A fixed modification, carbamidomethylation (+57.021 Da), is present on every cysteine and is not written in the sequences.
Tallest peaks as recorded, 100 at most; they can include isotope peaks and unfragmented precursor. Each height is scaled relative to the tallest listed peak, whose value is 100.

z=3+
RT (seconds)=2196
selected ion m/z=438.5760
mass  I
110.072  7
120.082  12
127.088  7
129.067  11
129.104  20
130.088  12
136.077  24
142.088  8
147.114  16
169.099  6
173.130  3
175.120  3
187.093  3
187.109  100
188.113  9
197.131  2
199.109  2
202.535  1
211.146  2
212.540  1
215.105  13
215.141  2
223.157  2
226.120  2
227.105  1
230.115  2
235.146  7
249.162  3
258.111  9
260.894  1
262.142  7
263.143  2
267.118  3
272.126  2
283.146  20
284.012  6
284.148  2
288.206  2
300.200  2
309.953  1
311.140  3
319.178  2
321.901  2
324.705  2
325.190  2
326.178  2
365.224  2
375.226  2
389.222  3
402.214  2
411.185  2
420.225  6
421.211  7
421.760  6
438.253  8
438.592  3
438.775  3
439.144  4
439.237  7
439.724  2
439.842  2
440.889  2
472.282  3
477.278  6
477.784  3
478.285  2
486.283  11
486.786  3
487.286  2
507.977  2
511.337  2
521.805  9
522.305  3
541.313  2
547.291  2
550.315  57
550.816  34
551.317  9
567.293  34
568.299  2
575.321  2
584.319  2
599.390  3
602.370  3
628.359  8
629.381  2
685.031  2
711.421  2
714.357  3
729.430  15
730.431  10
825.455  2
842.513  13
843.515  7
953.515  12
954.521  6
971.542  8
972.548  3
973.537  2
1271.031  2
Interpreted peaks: int GA (129.067) | y1-H2O (129.104) | y1-NH3 (130.088) | y1 (147.114) | a2 (187.109) | a2 M+1 (188.113) | int LT-H2O (197.131) | int PL (211.146) | b2 (215.105) | int LT (215.141) | int GAE (258.111) | y2 (262.142) | y2 M+1 (263.143) | b3 (272.126) | y6^2+ (365.224) | y3 (375.226) | y7^2+ (421.760) | y4 (472.282) | y8-H2O^2+ (477.278) | y8-H2O^2+ M+1 (477.784) | y8-H2O^2+ M+2 (478.285) | y8^2+ (486.283) | y8^2+ M+1 (486.786) | y8^2+ M+2 (487.286) | y9^2+ (521.805) | y9^2+ M+1 (522.305) | y10-H2O^2+ (541.313) | y10^2+ (550.315) | y10^2+ M+1 (550.816) | y10^2+ M+2 (551.317) | y6-H2O (711.421) | y6 (729.430) | y6 M+1 (730.431) | y7 (842.513) | y7 M+1 (843.515)
Putative peptide: DVGAELTRPLDK, very high, 99%
PTMs: none
Formula: C56H96N16O20
Explained intensity: 58%
From protein: ATP-dependent RNA helicase SUPV3L1, mitochondrial (SUPV3L1, Q8IYB8)
Location: 79-90
Taxon: Homo sapiens

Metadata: Taxonomy: Homo sapiens. Fragmentation method: HCD.